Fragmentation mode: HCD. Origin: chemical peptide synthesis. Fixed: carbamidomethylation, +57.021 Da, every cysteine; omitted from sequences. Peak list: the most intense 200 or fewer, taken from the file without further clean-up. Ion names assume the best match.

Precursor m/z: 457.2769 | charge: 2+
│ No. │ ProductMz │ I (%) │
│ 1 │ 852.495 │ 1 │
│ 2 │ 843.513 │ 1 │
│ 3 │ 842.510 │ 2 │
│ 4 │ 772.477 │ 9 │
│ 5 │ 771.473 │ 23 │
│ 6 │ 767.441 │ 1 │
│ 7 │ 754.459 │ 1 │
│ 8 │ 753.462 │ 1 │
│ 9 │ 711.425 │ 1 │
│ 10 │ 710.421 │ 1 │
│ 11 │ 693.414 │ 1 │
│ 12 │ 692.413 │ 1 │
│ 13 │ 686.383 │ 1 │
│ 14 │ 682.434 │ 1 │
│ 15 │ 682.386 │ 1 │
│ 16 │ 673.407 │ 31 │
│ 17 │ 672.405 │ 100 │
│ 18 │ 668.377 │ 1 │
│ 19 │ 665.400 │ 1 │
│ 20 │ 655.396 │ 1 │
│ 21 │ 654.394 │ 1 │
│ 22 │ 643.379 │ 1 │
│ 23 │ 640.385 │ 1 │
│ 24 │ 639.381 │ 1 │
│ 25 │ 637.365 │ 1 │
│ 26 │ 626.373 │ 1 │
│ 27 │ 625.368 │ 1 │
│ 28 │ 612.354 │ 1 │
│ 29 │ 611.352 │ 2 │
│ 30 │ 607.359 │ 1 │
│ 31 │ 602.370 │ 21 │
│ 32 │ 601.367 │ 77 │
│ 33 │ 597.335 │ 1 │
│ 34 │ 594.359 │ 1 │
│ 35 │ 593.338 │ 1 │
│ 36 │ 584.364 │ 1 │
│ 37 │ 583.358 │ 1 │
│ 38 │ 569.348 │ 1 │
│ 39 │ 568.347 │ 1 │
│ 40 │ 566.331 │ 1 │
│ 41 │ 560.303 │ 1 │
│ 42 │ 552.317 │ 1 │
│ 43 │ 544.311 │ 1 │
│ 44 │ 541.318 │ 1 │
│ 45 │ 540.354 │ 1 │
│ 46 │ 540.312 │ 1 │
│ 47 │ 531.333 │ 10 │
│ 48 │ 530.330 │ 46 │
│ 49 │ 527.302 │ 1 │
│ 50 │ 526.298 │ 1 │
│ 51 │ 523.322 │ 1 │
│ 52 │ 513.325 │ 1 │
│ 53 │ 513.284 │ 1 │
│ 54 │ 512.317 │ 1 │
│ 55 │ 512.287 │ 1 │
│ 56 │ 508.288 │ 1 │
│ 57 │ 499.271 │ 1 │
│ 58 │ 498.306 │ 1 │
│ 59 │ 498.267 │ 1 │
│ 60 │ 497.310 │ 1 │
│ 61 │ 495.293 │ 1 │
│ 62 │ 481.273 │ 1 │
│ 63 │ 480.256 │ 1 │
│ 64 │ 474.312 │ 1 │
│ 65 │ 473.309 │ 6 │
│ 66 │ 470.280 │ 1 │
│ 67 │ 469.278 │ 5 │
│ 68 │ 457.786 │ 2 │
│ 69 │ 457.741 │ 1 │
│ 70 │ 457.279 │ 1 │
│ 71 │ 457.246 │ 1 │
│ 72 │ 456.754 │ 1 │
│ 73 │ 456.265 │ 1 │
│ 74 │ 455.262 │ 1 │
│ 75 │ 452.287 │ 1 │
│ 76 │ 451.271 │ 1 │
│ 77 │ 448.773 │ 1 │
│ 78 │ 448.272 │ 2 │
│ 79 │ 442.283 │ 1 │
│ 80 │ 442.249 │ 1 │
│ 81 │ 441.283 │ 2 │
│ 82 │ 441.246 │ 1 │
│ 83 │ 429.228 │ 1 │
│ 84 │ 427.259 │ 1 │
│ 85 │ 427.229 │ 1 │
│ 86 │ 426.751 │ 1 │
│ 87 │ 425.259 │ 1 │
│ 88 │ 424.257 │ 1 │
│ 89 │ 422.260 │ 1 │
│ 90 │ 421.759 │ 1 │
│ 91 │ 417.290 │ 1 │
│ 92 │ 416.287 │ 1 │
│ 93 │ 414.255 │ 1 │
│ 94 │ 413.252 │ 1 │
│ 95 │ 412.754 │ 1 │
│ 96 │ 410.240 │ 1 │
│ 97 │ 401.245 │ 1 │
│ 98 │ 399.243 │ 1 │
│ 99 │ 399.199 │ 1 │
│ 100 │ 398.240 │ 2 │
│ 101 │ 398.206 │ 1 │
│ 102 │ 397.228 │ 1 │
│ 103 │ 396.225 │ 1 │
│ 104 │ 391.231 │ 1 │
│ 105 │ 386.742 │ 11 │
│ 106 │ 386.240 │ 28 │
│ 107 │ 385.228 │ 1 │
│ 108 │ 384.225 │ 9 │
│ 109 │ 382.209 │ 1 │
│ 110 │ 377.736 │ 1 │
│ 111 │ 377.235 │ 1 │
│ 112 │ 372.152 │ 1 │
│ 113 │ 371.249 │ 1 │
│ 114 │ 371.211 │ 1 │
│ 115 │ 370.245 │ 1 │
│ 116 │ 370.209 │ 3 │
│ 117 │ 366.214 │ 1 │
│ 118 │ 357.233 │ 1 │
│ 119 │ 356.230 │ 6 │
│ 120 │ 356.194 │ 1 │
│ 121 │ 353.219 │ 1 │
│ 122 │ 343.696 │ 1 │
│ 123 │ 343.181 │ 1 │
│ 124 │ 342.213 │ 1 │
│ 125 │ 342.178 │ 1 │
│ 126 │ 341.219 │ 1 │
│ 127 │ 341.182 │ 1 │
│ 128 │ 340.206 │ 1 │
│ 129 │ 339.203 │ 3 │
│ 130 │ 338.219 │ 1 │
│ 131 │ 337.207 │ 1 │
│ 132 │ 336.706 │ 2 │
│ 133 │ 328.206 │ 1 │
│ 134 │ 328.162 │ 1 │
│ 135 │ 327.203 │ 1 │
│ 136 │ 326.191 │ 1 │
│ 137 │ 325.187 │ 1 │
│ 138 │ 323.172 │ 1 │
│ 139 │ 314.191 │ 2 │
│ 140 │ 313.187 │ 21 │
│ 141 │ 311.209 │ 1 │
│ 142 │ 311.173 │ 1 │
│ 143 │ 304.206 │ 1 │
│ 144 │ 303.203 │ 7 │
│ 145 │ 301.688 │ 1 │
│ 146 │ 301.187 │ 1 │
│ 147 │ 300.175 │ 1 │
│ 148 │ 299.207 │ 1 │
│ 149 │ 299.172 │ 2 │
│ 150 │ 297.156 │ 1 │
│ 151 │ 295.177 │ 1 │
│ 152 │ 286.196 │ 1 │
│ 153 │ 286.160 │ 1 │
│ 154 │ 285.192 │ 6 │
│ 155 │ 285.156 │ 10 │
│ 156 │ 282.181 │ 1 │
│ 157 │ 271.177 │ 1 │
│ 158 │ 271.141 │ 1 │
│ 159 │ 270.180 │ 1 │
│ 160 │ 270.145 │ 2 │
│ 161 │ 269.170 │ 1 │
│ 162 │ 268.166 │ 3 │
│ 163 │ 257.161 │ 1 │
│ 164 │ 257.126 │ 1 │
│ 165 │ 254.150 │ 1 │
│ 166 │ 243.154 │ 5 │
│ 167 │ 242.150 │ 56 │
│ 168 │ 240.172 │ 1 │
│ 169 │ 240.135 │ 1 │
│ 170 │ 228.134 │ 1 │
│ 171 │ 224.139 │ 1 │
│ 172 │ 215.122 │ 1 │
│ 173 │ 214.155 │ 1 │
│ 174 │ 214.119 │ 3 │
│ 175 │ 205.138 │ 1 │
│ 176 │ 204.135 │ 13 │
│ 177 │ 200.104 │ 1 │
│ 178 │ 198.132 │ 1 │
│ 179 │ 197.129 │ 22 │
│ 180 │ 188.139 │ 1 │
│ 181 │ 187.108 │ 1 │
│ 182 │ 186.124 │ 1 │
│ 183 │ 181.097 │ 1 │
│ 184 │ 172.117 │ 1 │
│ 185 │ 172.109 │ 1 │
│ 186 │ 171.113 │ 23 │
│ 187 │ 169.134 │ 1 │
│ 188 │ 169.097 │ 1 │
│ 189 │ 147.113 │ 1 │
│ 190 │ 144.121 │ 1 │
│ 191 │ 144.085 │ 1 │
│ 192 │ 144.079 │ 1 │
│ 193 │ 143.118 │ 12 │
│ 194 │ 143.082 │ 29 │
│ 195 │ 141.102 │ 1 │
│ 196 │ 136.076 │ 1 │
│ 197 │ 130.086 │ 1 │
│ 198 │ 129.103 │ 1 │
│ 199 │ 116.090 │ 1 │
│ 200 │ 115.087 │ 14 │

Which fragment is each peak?
115.087 → a2
116.090 → a2 isotope
129.103 → y1-H2O
130.086 → y1-NH3
143.082 → b2
143.118 → internal-AV-CO
144.085 → b2 isotope
144.121 → internal-AV-CO isotope
147.113 → y1
171.113 → internal-AV
172.117 → internal-AV isotope
186.124 → y2-H2O
187.108 → y2-NH3
200.104 → internal-AAG
204.135 → y2
205.138 → y2 isotope
214.155 → a3
224.139 → b3-H2O
228.134 → internal-GGL
242.150 → b3
243.154 → b3 isotope
257.126 → internal-AAGG
270.180 → internal-GLV
285.192 → y3-H2O
286.196 → y3-H2O isotope
295.177 → b4-H2O
299.172 → internal-VAAG
300.175 → internal-VAAG isotope
301.187 → y7 2+
301.688 → y7 2+ isotope
303.203 → y3
304.206 → y3 isotope
313.187 → b4
314.191 → b4 isotope
327.203 → internal-GGLV
328.206 → internal-GGLV isotope
336.706 → y8 2+
337.207 → y8 2+ isotope
356.230 → a5
357.233 → a5 isotope
366.214 → b5-H2O
384.225 → b5
385.228 → b5 isotope
386.240 → y9 2+
386.742 → y9 2+ isotope
413.252 → a6
414.255 → a6 isotope
416.287 → y4
417.290 → y4 isotope
421.759 → y10 2+
422.260 → y10 2+ isotope
441.246 → b6
442.249 → b6 isotope
448.272 → precursor-H2O 2+
448.773 → precursor-H2O 2+ isotope
457.279 → precursor 2+
473.309 → y5
474.312 → y5 isotope
480.256 → b7-H2O
498.267 → b7
499.271 → b7 isotope
530.330 → y6
531.333 → y6 isotope
583.358 → a8
584.364 → a8 isotope
593.338 → b8-H2O
601.367 → y7
602.370 → y7 isotope
611.352 → b8
612.354 → b8 isotope
672.405 → y8
673.407 → y8 isotope
692.413 → b9-H2O
693.414 → b9-H2O isotope
710.421 → b9
711.425 → b9 isotope
767.441 → b10
771.473 → y9
772.477 → y9 isotope
842.510 → y10
843.513 → y10 isotope

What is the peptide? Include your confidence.
1. AAVAAGGLVGK | 99%